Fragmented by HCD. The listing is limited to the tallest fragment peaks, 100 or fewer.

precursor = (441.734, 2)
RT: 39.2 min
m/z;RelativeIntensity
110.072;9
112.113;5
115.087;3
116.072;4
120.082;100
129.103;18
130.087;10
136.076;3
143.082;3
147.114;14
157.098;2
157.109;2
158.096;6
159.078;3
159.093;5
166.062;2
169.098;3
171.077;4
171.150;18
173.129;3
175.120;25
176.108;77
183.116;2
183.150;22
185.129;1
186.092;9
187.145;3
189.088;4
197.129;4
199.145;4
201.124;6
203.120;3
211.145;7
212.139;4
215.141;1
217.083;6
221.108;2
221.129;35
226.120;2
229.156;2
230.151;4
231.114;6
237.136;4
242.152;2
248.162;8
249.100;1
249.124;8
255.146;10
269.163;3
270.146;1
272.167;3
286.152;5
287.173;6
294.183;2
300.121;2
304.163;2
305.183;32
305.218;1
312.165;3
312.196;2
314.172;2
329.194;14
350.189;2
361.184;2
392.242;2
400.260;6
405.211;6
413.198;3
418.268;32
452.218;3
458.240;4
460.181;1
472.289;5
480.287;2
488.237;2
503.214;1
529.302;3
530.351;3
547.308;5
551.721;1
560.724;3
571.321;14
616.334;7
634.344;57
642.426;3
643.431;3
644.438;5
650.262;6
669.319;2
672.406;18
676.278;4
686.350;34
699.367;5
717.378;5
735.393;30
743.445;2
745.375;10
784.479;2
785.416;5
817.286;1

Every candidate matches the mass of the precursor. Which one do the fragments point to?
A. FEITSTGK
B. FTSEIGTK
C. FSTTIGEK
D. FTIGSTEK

Answer: B (FTSEIGTK). How many b and y ions does each candidate match? 3 for A, 8 for B, 3 for C and 4 for D.

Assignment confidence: 0.99
Fragment assignments: 120.08 (imm. F), 129.10 (y1-H2O), 130.09 (y1-NH3), 147.11 (y1), 159.08 (int(GT)), 171.08 (int(TS-H2O)), 189.09 (int(TS)), 201.12 (y4-NH3 2+), 217.08 (int(SE)), 221.13 (a2), 230.15 (y2-H2O), 231.11 (b2-H2O), 248.16 (y2), 249.12 (b2), 287.17 (y3-H2O), 305.18 (y3), 400.26 (y4-H2O), 418.27 (y4), 529.30 (y5-H2O), 547.31 (y5), 616.33 (y6-H2O), 634.34 (y6), 717.38 (y7-H2O), 735.39 (y7)